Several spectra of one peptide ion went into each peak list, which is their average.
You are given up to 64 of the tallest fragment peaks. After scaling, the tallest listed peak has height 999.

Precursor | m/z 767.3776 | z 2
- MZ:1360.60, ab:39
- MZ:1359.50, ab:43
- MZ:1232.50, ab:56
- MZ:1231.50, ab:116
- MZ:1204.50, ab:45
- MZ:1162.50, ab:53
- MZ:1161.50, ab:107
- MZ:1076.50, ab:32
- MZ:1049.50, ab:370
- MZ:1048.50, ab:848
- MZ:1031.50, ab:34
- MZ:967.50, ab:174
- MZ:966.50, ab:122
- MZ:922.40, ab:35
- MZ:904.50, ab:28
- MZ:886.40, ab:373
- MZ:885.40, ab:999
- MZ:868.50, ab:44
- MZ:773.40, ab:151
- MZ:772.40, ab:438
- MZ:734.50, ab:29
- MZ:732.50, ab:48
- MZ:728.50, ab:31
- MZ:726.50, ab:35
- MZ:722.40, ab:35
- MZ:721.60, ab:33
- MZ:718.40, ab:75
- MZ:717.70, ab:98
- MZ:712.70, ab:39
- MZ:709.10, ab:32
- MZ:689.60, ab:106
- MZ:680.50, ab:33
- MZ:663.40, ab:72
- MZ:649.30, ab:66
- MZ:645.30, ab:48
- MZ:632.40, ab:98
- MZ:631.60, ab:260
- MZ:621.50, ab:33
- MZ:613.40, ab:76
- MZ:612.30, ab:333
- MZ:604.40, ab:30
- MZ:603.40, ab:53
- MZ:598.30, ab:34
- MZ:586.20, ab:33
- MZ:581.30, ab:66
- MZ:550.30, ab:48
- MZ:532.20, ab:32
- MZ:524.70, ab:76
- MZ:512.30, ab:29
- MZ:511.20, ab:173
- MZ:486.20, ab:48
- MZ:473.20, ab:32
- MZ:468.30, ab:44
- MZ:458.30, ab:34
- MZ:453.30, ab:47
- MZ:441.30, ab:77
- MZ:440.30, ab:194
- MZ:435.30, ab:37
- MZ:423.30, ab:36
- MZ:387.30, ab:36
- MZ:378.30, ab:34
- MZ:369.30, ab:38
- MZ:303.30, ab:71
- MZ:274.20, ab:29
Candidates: {"VGDTLYLC[Carbamidomethyl]TAHQR": 0.99}
Modifications: carbamidomethylation on C8; Calculated mass: 1532.7406 Da; Intensity explained: 74%; Protein match: Quinoprotein glucose dehydrogenase (gcd, P15877); Position in protein: 223-235
Ions assigned: 885.40 y(7) | 1048.50 y(8) | 772.40 y(6) | 886.40 y(7) isotope | 1049.50 y(8) isotope | 612.30 y(5) | 440.30 y(3) | 511.20 y(4) | 773.40 y(6) isotope | 1231.50 b(11) | 1161.50 y(9) | 689.60 y(11)^2+ | 717.70 y(12)^2+ | 441.30 y(3) isotope | 524.70 y(8)^2+ | 613.40 y(5) isotope | 303.30 y(2) | 649.30 b(6) | 581.30 y(9)^2+ | 1232.50 b(11) isotope | 1162.50 y(9) isotope | 486.20 b(5) | 468.30 b(5)-H2O | 423.30 y(3)-NH3 | 922.40 b(8) | 1031.50 y(8)-NH3 | 458.30 a(5) | 1076.50 b(10)-H2O | 512.30 y(4) isotope | 904.50 b(8)-H2O

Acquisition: In terms of species, the sample is from Escherichia coli. The spectra were recorded with CID fragmentation. Fragment m/z values are accurate only to about 0.5.